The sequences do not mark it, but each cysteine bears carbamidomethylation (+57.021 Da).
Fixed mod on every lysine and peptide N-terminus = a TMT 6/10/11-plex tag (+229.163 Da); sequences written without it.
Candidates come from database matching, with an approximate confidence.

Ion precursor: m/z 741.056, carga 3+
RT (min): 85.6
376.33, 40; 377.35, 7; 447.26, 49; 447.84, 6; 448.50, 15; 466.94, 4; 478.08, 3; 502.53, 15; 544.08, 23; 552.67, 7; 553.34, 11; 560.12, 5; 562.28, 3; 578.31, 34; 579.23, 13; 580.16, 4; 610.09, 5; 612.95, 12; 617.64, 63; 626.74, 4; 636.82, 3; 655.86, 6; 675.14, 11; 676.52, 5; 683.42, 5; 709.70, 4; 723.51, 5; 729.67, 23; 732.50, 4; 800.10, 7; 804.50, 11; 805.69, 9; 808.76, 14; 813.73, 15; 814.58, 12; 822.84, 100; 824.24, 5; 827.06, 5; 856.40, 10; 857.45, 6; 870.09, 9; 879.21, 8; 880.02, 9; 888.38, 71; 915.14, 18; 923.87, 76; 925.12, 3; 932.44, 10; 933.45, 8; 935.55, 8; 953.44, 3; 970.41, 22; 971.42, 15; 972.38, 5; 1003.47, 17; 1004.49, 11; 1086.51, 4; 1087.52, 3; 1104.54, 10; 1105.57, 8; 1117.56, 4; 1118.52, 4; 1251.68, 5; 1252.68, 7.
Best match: AFNIEQATFNDYMAK [almost certain, 99%]
PTMs: only the fixed ones
Chemical formula: C95[13C]8H155N21[15N]2O29S
Theoretical neutral mass: 2220.1291 Da
Share of listed intensity explained: 61%
Cleavages seen: 10 of 14
Species: Escherichia coli
Order not fixed by the main ion series: A1-N3, I4-E5, D11-Y12
Fragment assignments:
376.33 → y1
377.35 → y1 iso1
447.26 → y2
502.53 → b7^2+
552.67 → b8^2+
562.28 → b3
578.31 → y3
579.23 → y3 iso1
683.42 → b10^2+
804.50 → b5
822.84 → b12^2+
856.40 → y5
857.45 → y5 iso1
888.38 → b13^2+
923.87 → b14^2+
932.44 → b6
933.45 → b6 iso1
953.44 → y6-17
970.41 → y6
971.42 → y6 iso1
1003.47 → b7
1004.49 → b7 iso1
1086.51 → b8-18
1104.54 → b8
1105.57 → b8 iso1
1117.56 → y7
1251.68 → b9

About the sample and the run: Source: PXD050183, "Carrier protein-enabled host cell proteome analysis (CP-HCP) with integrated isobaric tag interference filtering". The biological material was derived from Escherichia coli. Conditions of this sample: strain: DH5-alpha; material: cell lysate digest; medium: LB broth. Digestion enzyme: trypsin. The mass spectrometer used was Orbitrap Fusion, with CID as the fragmentation method. Fragment tolerance: 0.5 m/z.